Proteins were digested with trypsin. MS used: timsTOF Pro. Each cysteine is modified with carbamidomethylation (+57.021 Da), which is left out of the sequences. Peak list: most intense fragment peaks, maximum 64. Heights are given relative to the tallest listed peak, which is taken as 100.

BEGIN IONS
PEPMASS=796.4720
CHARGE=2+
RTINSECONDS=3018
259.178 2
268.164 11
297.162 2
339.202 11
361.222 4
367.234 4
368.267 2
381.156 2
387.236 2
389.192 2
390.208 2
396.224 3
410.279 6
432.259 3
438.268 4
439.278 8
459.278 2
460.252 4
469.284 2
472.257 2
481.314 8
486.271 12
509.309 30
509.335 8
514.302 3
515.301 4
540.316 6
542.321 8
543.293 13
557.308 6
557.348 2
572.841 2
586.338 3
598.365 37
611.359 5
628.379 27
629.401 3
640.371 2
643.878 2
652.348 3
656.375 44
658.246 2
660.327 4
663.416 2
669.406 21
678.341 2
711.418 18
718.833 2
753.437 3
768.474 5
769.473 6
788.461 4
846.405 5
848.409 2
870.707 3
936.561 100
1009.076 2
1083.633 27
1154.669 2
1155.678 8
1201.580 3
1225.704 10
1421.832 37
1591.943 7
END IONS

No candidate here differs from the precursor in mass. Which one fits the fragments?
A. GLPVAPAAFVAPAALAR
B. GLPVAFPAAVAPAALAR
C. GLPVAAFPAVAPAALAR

GLPVAAFPAVAPAALAR, candidate C. How many b and y ions does each candidate match? 10 for A, 11 for B and 16 for C.

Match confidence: confident, 99%
Fragment assignments:
| m/z | ion |
|---|---|
| 598.365 | y6 |
| 669.406 | y7 |
| 768.474 | y8 |
| 936.561 | y10 |
| 1083.633 | y11 |
| 542.321 | y11^2+ |
| 1154.669 | y12 |
| 1225.704 | y13 |
| 1421.832 | y15 |
| 711.418 | y15^2+ |
| 268.164 | b3 |
| 367.234 | b4 |
| 438.268 | b5 |
| 509.309 | b6 |
| 656.375 | b7 |
| 753.437 | b8 |
| 410.279 | a5 |
| 481.314 | a6 |
| 628.379 | a7 |
| 1591.943 | precursor |
| 339.202 | int PVAA |
| 486.271 | int PVAAF |